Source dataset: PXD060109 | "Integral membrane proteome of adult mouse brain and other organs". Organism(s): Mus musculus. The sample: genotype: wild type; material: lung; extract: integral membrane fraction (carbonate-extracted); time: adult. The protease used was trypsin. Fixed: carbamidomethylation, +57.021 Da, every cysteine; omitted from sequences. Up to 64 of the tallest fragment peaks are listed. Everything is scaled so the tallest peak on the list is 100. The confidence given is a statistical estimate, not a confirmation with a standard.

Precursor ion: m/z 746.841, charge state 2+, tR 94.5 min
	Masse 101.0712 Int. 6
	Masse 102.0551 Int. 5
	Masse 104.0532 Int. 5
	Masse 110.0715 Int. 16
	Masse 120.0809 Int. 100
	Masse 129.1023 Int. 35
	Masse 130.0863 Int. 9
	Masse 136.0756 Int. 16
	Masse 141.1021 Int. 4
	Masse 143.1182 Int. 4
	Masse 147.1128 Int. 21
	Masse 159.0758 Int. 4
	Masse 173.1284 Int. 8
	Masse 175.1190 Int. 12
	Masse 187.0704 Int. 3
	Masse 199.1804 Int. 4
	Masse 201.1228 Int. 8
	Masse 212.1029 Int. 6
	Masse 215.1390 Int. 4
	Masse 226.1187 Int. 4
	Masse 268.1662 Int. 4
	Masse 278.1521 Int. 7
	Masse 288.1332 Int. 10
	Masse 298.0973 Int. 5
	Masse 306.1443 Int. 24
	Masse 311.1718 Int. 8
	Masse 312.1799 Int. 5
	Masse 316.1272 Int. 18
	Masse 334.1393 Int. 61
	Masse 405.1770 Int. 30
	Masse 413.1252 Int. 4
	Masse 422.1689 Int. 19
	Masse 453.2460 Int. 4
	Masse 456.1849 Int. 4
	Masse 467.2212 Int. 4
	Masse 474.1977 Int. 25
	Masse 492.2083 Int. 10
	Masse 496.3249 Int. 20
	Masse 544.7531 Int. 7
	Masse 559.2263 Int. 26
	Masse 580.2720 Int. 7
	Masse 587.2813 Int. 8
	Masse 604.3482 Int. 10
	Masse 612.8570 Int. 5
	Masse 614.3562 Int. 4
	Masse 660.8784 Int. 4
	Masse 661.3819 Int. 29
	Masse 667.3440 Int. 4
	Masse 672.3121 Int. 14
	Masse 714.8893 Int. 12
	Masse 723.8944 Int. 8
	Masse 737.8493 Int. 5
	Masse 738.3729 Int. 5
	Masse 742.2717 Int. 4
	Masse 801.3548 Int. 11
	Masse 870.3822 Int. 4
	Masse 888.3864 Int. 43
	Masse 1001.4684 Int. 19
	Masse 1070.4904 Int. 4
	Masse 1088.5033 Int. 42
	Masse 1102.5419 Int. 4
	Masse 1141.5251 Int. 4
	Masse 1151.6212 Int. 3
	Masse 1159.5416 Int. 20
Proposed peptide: (+27.99)-GTFASLSELHCDK
Est. probability: 85%
Other possibilities: none found
Elemental formula: C63H97N17O23S | Theoretical neutral mass: 1491.6664 Da | Intensity explained: 73% | Backbone bonds with an ion: 10 of 12 | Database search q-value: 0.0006 | Order not fixed by the main ion series: G1-T2, C11-D12
Annotation:
	Masse 101.0712 Int. 6 = unassigned
	Masse 102.0551 Int. 5 = immonium E
	Masse 104.0532 Int. 5 = unassigned
	Masse 110.0715 Int. 16 = immonium H
	Masse 120.0809 Int. 100 = immonium F
	Masse 129.1023 Int. 35 = y1-H2O
	Masse 130.0863 Int. 9 = y1-NH3
	Masse 136.0756 Int. 16 = unassigned
	Masse 141.1021 Int. 4 = unassigned
	Masse 143.1182 Int. 4 = unassigned
	Masse 147.1128 Int. 21 = y1
	Masse 159.0758 Int. 4 = a2
	Masse 173.1284 Int. 8 = internal SL-CO
	Masse 175.1190 Int. 12 = unassigned
	Masse 187.0704 Int. 3 = b2
	Masse 199.1804 Int. 4 = unassigned
	Masse 201.1228 Int. 8 = internal SL
	Masse 212.1029 Int. 6 = unassigned
	Masse 215.1390 Int. 4 = unassigned
	Masse 226.1187 Int. 4 = unassigned
	Masse 268.1662 Int. 4 = unassigned
	Masse 278.1521 Int. 7 = unassigned
	Masse 288.1332 Int. 10 = unassigned
	Masse 298.0973 Int. 5 = internal HC
	Masse 306.1443 Int. 24 = a3
	Masse 311.1718 Int. 8 = unassigned
	Masse 312.1799 Int. 5 = unassigned
	Masse 316.1272 Int. 18 = b3-H2O
	Masse 334.1393 Int. 61 = b3
	Masse 405.1770 Int. 30 = b4
	Masse 413.1252 Int. 4 = internal HCD
	Masse 422.1689 Int. 19 = y3
	Masse 453.2460 Int. 4 = unassigned
	Masse 456.1849 Int. 4 = unassigned
	Masse 467.2212 Int. 4 = internal SELH
	Masse 474.1977 Int. 25 = b5-H2O
	Masse 492.2083 Int. 10 = b5
	Masse 496.3249 Int. 20 = unassigned
	Masse 544.7531 Int. 7 = y9^2+
	Masse 559.2263 Int. 26 = y4
	Masse 580.2720 Int. 7 = y10^2+
	Masse 587.2813 Int. 8 = b6-H2O
	Masse 604.3482 Int. 10 = unassigned
	Masse 612.8570 Int. 5 = unassigned
	Masse 614.3562 Int. 4 = unassigned
	Masse 660.8784 Int. 4 = unassigned
	Masse 661.3819 Int. 29 = unassigned
	Masse 667.3440 Int. 4 = unassigned
	Masse 672.3121 Int. 14 = y5
	Masse 714.8893 Int. 12 = unassigned
	Masse 723.8944 Int. 8 = unassigned
	Masse 737.8493 Int. 5 = unassigned
	Masse 738.3729 Int. 5 = unassigned
	Masse 742.2717 Int. 4 = unassigned
	Masse 801.3548 Int. 11 = y6
	Masse 870.3822 Int. 4 = y7-H2O
	Masse 888.3864 Int. 43 = y7
	Masse 1001.4684 Int. 19 = y8
	Masse 1070.4904 Int. 4 = y9-H2O
	Masse 1088.5033 Int. 42 = y9
	Masse 1102.5419 Int. 4 = unassigned
	Masse 1141.5251 Int. 4 = y10-H2O
	Masse 1151.6212 Int. 3 = unassigned
	Masse 1159.5416 Int. 20 = y10